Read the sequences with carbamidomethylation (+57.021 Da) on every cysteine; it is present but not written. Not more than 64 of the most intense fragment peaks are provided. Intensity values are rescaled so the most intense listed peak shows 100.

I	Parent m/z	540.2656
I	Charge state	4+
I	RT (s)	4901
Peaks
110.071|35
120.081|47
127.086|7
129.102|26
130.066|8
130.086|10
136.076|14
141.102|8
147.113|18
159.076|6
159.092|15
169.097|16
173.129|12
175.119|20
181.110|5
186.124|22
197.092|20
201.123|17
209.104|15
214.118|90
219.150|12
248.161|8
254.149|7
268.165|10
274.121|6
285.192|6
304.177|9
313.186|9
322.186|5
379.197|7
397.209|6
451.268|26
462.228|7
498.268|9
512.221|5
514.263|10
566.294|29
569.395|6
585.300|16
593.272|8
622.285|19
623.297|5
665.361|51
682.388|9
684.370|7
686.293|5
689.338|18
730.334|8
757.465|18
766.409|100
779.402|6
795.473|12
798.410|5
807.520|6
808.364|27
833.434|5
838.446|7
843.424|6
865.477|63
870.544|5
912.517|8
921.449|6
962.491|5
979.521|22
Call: ERVEAVNM[Oxidation]AEGIIHDTETK
Chance of being right: 90%
Modifications: oxidation on M8 | Chemical formula: C89H148N26O34S | Calculated monoisotopic mass: 2157.0372 Da | Backbone bonds with an ion: 9 of 18 | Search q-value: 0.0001 | Protein's organism: Mus musculus | Observed mass: 2157.033 Da
Peak annotations: 110.07 -> imm H; 129.10 -> y1-18; 130.09 -> y1-17; 147.11 -> y1; 248.16 -> y2; 498.27 -> y9-18^2+; 514.26 -> b4; 585.30 -> b5; 593.27 -> y5; 684.37 -> b6; 730.33 -> y6; 798.41 -> b7; 843.42 -> y7

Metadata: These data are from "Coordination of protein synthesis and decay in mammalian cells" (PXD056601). The sample was obtained from Mus musculus. The sample was digested using trypsin. Fragmentation was carried out by HCD, with Orbitrap Exploris 480 as the instrument.